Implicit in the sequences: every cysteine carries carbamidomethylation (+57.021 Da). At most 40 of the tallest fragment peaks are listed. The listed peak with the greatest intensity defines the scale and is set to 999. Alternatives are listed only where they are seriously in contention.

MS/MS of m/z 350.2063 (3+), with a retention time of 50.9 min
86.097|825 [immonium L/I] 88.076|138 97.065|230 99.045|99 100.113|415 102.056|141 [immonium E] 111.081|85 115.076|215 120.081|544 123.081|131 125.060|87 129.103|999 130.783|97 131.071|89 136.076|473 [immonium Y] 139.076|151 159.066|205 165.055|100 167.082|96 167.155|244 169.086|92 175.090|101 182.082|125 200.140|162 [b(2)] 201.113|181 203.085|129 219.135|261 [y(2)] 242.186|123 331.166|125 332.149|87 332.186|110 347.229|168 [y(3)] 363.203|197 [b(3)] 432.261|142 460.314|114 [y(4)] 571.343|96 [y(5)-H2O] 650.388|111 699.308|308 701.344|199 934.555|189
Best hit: AKYPEIKSL
Probability: 0.99
Modifications: none; Molecular formula: C49H81N11O14; Cleavages seen: 5 of 8; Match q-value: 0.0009; From protein: Sphingolipid delta(4)-desaturase DES1 (DEGS1, O15121); Residues: 28-36; Taxon: Homo sapiens; Measured neutral mass: 1047.597 Da

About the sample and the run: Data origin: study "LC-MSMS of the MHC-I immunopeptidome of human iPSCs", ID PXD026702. Sample source (organism): Homo sapiens. The study profiles MHC class I-presented peptides of human induced pluripotent stem cells to find pluripotency-associated peptides that could serve as shared tumor-specific antigens. Three iPSC lines were analysed either untreated or after interferon gamma treatment to raise MHC-I levels, each in two technical injections. The experiment did not involve protease digestion of the sample. The data come from Q Exactive HF.